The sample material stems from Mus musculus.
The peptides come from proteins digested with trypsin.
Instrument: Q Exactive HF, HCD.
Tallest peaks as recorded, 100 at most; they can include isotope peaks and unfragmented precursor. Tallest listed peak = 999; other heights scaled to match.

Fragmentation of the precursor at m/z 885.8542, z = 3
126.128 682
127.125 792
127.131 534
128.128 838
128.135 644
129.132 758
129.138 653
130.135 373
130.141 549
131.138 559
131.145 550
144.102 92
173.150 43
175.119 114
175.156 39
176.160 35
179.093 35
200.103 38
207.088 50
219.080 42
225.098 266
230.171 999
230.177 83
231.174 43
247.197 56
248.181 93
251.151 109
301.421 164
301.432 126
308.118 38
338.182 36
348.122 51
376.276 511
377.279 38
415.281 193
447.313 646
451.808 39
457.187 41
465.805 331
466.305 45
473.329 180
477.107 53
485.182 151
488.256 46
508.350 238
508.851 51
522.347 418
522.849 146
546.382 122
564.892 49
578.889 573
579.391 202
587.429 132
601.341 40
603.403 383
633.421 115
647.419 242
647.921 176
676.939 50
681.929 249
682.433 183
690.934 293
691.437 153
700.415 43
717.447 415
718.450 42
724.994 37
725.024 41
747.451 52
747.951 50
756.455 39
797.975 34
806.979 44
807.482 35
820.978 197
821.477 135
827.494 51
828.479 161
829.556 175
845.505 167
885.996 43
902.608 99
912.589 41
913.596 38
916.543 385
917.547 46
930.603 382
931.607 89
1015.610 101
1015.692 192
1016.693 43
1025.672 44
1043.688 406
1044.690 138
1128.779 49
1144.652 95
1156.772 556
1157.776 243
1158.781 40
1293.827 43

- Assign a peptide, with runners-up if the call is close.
  (+229.16)-K(+229.16)LETLLHSMEVAQNGVAK(+229.16) (confidence 99%)

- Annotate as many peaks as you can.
  reporter (126.128), reporter (127.125), reporter (127.131), reporter (128.128), reporter (128.135), reporter (129.132), reporter (129.138), reporter (130.135), reporter (130.141), reporter (131.138), reporter (131.145), int AQ (200.103), int HS-H2O (207.088), int SM (219.080), int HS (225.098), intact tag (230.171), intact tag isotope (231.174), int LH (251.151), int LHS (338.182), int SME (348.122), y1 (376.276), y1 isotope (377.279), b3++ (415.281), y2 (447.313), b4++ (465.805), b4++ isotope (466.305), int HSME (485.182), b5++ (522.347), b5++ isotope (522.849), y3 (546.382), b6++ (578.889), b6++ isotope (579.391), b1 (587.429), y4 (603.403), b7++ (647.419), b7++ isotope (647.921), b8-H2O++ (681.929), b8-H2O++ isotope (682.433), b8++ (690.934), b8++ isotope (691.437), y5-NH3 (700.415), y5 (717.447), y5 isotope (718.450), b9-H2O++ (747.451), b9-H2O++ isotope (747.951), b9++ (756.455), b10++ (820.978), b10++ isotope (821.477), y6-NH3 (828.479), b3 (829.556), y6 (845.505), a4 (902.608), b4-H2O (912.589), b4-H2O isotope (913.596), y7 (916.543), y7 isotope (917.547), b4 (930.603), b4 isotope (931.607), y8 (1015.610), a5 (1015.692), a5 isotope (1016.693), b5-H2O (1025.672), b5 (1043.688), b5 isotope (1044.690), a6 (1128.779), y9 (1144.652), b6 (1156.772), b6 isotope (1157.776), b6 2nd isotope (1158.781), b7 (1293.827)

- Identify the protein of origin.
  Syntaphilin (Snph, Q80U23), residues 176 to 193.

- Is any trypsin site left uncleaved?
  missed=1; after K1.

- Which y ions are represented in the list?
  y1, y2, y3, y4, y5, y6, y7, y8 and y9.